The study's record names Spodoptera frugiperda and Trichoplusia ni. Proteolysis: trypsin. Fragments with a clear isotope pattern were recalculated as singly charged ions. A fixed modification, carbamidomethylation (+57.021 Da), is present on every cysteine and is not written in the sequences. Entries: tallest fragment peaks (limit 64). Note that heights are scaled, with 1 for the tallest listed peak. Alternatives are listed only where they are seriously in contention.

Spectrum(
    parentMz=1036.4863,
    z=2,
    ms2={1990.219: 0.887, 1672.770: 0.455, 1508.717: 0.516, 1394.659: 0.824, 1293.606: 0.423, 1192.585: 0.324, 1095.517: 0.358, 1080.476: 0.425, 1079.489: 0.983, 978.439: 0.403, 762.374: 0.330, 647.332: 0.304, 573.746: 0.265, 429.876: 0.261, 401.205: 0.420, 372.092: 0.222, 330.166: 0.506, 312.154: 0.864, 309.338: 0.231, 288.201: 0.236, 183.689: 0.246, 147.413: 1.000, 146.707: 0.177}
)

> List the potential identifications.
DTIAYNTTITTDDTEELR
ID confidence: 0.99

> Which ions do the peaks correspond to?
288.201: y2
312.154: b3-H2O
330.166: b3
401.205: b4
647.332: y5
762.374: y6
978.439: y8
1079.489: y9
1192.585: y10
1293.606: y11
1394.659: y12
1508.717: y13